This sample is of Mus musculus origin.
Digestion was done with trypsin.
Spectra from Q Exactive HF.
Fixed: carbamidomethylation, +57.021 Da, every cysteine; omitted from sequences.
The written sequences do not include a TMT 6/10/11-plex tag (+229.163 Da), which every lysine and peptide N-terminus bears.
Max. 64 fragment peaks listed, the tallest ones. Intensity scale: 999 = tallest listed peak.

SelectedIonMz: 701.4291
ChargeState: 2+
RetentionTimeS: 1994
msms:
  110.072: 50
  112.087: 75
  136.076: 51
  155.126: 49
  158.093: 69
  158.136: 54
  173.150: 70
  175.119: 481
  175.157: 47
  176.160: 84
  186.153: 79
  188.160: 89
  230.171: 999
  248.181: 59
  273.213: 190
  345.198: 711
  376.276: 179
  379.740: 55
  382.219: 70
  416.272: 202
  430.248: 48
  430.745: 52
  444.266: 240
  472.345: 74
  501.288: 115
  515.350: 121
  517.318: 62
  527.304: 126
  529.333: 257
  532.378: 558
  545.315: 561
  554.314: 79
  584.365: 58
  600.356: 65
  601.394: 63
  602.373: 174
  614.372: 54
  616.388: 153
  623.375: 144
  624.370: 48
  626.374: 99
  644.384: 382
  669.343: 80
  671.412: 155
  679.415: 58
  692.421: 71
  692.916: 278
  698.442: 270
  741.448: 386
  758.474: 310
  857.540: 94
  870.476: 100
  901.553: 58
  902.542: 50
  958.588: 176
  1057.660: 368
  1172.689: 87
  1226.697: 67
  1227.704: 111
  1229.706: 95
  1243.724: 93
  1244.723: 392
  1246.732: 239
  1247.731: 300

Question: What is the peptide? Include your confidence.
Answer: {"DVTVPEKR": "almost certain"}

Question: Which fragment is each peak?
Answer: cleaved tag (230.171), b1 (345.198), b3 (545.315), y2 (532.378), y1 (175.119), b4 (644.384), y7 (1057.660), y4 (758.474), precursor-NH3 2+ (692.916), y7 2+ (529.333), b2 (444.266), a2 (416.272), y6 (958.588), a4 (616.388), b3-H2O (527.304), y2-NH3 (515.350), b6 (870.476), b4-H2O (626.374), y5 (857.540), immonium R-NH3 (112.087), precursor-H2O 2+ (692.421), y1-NH3 (158.093), a3 (517.318), internal PEK (584.365), y4 2+ (379.740), b7 2+ (614.372)